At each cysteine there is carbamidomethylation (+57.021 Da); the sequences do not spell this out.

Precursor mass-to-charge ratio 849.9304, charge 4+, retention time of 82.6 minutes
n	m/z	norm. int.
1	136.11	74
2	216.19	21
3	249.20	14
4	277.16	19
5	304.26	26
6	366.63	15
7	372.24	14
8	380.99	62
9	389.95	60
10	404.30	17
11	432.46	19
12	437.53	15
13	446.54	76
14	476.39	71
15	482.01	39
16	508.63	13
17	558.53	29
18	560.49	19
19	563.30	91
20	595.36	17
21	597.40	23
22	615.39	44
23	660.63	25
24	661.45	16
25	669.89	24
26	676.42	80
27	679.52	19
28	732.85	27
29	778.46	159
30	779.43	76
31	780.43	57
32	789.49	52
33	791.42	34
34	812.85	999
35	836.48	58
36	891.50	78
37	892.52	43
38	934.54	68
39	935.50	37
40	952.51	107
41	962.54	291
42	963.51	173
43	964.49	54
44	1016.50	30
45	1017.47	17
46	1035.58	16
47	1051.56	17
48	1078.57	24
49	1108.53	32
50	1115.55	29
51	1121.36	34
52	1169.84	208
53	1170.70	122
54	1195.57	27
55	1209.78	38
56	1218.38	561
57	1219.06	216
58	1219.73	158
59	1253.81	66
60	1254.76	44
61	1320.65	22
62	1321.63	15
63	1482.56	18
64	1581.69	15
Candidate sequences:
1. NRGSVTYIAPPGNYDASDVVLELEFEGVKEK | 0.90
Intensity explained: 64%
Bonds covered: 10 of 30
Taxon: Mus musculus
Peak assignments:
ion	m/z
b7²⁺	389.95
y3	404.30
b8²⁺	446.54
b9²⁺	482.01
b6-H2O	597.40
b6	615.39
b7	778.46
b7 isotope	779.43
y22³⁺	812.85
y7	836.48
b8	891.50
b8 isotope	892.52
a9	934.54
b9	962.54
b9 isotope	963.51
y9	1078.57
y20²⁺	1121.36
y21²⁺	1169.84
b12-H2O	1195.57
y22²⁺	1218.38
y23²⁺	1253.81
y11	1320.65
y11 isotope	1321.63

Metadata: Sample source (organism): Mus musculus. Sample details: strain: Swiss; material: brain synaptic membrane fraction; time: postnatal day 15; extract: immunoprecipitation, on-bead tryptic digest. Digestion was done with trypsin. Acquisition details: instrument Orbitrap Fusion Lumos, fragmentation HCD. Fragment m/z values are accurate only to about 0.5.